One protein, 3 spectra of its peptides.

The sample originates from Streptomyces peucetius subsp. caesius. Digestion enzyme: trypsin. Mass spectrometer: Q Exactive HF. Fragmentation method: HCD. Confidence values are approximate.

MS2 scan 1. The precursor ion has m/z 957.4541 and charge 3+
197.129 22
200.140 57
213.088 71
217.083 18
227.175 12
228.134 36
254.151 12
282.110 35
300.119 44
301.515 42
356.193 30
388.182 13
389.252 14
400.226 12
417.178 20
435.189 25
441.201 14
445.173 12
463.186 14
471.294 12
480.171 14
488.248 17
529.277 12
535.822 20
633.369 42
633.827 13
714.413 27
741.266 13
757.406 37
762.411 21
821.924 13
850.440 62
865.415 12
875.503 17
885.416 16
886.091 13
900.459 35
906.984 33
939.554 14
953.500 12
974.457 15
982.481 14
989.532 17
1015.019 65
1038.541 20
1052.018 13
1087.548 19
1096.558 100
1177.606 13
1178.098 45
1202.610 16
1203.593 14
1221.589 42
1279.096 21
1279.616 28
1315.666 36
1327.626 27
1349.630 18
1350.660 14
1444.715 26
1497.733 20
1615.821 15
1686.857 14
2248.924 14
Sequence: DTPDSYYDTLGEWAGETRVPVETLR, 99%
Annotation: b2 at 217.083 | internal PDS-H2O at 282.110 | internal PDS at 300.119 | y3 at 389.252 | y9²⁺ at 535.822 | y6 at 714.413 | internal PDSYYD at 741.266 | y13²⁺ at 757.406 | y14²⁺ at 821.924 | y15²⁺ at 850.440 | y16²⁺ at 906.984 | y18²⁺ at 1015.019 | y19-H2O²⁺ at 1087.548 | y19²⁺ at 1096.558 | y20²⁺ at 1178.098 | y21²⁺ at 1221.589 | y22²⁺ at 1279.096 | y23²⁺ at 1327.626

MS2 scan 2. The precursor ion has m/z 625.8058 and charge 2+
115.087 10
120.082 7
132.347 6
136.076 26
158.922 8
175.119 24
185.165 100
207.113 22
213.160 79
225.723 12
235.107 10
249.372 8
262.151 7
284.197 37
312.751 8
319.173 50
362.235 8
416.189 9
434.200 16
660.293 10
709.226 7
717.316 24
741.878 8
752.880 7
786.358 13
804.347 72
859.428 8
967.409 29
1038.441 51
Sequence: LVAYSGPEN(deam)GSR, 99%
Annotation: imm. Y at 136.076 | y1 at 175.119 | a2 at 185.165 | internal AY-CO at 207.113 | b2 at 213.160 | internal AY at 235.107 | y2 at 262.151 | b3 at 284.197 | y3 at 319.173 | y4-H2O at 416.189 | y4 at 434.200 | y6 at 660.293 | y7 at 717.316 | y8 at 804.347 | y9 at 967.409 | y10 at 1038.441

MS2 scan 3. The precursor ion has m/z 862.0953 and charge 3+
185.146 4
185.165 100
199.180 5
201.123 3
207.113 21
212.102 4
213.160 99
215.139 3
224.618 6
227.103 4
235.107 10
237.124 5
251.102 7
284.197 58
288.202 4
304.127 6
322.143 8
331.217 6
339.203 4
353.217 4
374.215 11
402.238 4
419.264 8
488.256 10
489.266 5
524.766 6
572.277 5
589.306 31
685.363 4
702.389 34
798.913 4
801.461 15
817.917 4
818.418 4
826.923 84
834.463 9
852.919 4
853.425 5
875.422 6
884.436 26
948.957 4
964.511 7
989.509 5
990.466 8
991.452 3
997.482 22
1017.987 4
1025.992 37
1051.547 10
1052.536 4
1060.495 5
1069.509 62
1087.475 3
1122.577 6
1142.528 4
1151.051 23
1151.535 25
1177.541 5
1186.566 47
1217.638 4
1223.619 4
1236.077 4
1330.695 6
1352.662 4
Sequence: LVAYSGPEN(deam)GSRETASYVLTNGAAR, 99%
Annotation: a2 at 185.165 | internal AY-CO at 207.113 | b2 at 213.160 | internal LT at 215.139 | internal PE at 227.103 | internal AY at 235.107 | internal YS at 251.102 | b3 at 284.197 | internal AYS-H2O at 304.127 | internal AYS at 322.143 | y4 at 374.215 | y5 at 488.256 | y6-NH3 at 572.277 | y6 at 589.306 | y7-NH3 at 685.363 | y7 at 702.389 | y8 at 801.461 | y16-H2O²⁺ at 817.917 | y16-NH3²⁺ at 818.418 | y16²⁺ at 826.923 | y17-H2O²⁺ at 875.422 | y17²⁺ at 884.436 | y18²⁺ at 948.957 | y9 at 964.511 | y19²⁺ at 997.482 | y20²⁺ at 1025.992 | y10 at 1051.547 | y21-H2O²⁺ at 1060.495 | y21²⁺ at 1069.509 | y11 at 1122.577 | y22-NH3²⁺ at 1142.528 | y22²⁺ at 1151.051 | y23-H2O²⁺ at 1177.541 | y23²⁺ at 1186.566

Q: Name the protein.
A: 4-hydroxyphenylpyruvate dioxygenase (hppD, A0ABY6I8Q6).

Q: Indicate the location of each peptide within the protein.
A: LVAYSGPENGSR (48-59), LVAYSGPENGSRETASYVLTNGAAR (48-72), DTPDSYYDTLGEWAGETRVPVETLR (294-318).

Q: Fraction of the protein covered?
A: The coverage comes to 50 of 381 residues, or 13%.